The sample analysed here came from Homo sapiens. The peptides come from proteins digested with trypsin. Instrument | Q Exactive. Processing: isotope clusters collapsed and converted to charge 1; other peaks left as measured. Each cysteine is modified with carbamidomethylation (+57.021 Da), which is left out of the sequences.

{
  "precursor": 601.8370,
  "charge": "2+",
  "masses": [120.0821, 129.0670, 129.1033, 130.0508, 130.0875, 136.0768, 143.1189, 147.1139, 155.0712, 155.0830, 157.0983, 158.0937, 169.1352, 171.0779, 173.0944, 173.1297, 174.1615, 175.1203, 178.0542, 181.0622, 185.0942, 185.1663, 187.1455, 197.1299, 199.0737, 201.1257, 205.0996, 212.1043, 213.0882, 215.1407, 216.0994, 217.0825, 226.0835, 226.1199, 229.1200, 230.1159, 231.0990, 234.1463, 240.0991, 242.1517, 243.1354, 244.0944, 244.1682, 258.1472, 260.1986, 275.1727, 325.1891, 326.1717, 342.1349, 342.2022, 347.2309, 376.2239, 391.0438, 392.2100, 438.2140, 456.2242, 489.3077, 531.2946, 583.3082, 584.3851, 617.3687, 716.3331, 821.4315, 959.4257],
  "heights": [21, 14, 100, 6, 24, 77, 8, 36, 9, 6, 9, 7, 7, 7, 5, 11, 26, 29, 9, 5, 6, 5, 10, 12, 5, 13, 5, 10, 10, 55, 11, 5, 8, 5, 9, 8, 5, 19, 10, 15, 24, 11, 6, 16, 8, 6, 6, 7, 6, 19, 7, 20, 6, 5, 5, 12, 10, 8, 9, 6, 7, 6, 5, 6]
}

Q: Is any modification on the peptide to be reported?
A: No, none.

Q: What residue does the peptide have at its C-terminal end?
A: Lysine, symbol K.

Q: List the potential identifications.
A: LEETIQITQK
Probability: 99%

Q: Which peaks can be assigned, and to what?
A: y1-H2O = 129.1033, y1-NH3 = 130.0875, y1 = 147.1139, a2 = 215.1407, b2 = 243.1354, y2-NH3 = 258.1472, y2 = 275.1727, y3 = 376.2239, y4 = 489.3077, y5 = 617.3687

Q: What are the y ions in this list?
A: y1, y2, y3, y4 and y5.